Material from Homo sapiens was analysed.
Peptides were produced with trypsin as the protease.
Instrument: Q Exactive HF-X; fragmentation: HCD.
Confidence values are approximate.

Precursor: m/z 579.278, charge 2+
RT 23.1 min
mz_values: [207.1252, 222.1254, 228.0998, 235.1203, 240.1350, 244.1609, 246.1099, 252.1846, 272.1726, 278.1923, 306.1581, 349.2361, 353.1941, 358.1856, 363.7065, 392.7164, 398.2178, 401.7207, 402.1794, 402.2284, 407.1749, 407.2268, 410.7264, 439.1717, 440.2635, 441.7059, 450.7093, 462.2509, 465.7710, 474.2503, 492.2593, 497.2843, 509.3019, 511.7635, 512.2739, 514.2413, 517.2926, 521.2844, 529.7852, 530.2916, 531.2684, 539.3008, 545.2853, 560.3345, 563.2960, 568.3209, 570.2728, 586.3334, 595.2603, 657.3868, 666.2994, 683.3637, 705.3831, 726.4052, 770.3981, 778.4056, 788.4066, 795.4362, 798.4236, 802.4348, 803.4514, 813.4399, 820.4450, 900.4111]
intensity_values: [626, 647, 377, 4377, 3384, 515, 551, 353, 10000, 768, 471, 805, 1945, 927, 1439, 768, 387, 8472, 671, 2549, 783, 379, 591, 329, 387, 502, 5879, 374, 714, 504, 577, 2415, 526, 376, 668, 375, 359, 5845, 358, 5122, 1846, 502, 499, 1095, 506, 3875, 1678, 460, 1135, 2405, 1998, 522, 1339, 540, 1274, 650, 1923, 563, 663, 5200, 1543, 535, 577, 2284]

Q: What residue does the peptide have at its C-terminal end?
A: Arginine, written R.

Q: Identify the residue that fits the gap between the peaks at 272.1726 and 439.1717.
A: The spacing comes out at 166.9991. That corresponds to serine (S) with phosphorylation, residue mass 166.9984.

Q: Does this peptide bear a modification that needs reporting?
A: Yes: phosphorylation on S8.

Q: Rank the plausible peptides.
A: EKPHAGVS[Phospho]PR (very high)

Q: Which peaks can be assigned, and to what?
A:
207.1252 internal PH-CO
235.1203 internal PH
240.1350 b2-H2O
272.1726 y2
306.1581 internal PHA
353.1941 y7-H3PO4²⁺
401.7207 y8-H3PO4²⁺
402.1794 y7²⁺
439.1717 y3
440.2635 y4-H3PO4
441.7059 y8-H2O²⁺
450.7093 y8²⁺
462.2509 internal PHAGV
465.7710 y9-H3PO4²⁺
474.2503 b4-H2O
492.2593 b4
497.2843 y5-H3PO4
530.2916 p-H3PO4²⁺
545.2853 b5-H2O
563.2960 b5
568.3209 y6-H3PO4
570.2728 p-H2O²⁺
595.2603 y5
666.2994 y6
705.3831 y7-H3PO4
788.4066 b8-H3PO4
802.4348 y8-H3PO4
900.4111 y8

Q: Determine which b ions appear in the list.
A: b4 and b5.

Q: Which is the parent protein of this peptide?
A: Lysine-specific demethylase 9 (RSBN1, Q5VWQ0), residues 74 to 83.